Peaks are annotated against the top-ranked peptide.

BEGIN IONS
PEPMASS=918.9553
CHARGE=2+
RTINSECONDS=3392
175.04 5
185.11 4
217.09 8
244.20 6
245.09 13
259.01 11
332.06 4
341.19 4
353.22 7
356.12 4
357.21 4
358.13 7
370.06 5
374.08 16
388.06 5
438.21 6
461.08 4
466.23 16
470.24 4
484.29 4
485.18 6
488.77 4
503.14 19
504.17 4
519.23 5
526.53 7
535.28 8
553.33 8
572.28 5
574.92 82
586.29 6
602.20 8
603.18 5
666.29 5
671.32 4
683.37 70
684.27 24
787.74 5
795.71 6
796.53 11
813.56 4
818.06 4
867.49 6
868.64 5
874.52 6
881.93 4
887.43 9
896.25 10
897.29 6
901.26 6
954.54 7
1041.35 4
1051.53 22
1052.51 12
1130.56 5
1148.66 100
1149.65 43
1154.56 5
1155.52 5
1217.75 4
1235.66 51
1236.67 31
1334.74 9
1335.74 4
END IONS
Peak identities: 175.04 y1; 217.09 a2; 244.20 y2-18; 245.09 b2; 356.12 b3-18; 374.08 b3; 485.18 b4-18; 503.14 b4; 504.17 b4 iso1; 574.92 y12^2; 586.29 y6; 602.20 b5; 666.29 y7-17; 671.32 b6-18; 683.37 y7; 684.27 y7 iso1; 796.53 y8; 867.49 y9; 954.54 y10; 1041.35 b10; 1051.53 y11; 1052.51 y11 iso1; 1130.56 y12-18; 1148.66 y12; 1149.65 y12 iso1; 1154.56 b11; 1217.75 y13-18; 1235.66 y13; 1236.67 y13 iso1; 1334.74 y14; 1335.74 y14 iso1
Possible identities:
- DEEEVSPPSALPPGLGSR 99%
Modified residues: none
Elemental formula: C78H125N21O30
Monoisotopic mass: 1835.8901 Da
Mass error: +3.2 ppm
Intensity explained: 75%
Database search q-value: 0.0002
Observed mass: 1835.896 Da
Order not fixed by the main ion series: D1-E2, P13-S17

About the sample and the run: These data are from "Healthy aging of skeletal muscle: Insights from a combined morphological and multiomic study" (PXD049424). Sampled organism(s): Homo sapiens. Sample conditions: material: skeletal muscle biopsy; clinical group: healthy (no neuromuscular disorder); extract: whole tissue protein lysate, tryptic digest. The digestion used trypsin. Fragmentation was carried out by HCD, with Orbitrap Fusion Lumos as the instrument. Fragment m/z values are accurate only to about 0.5.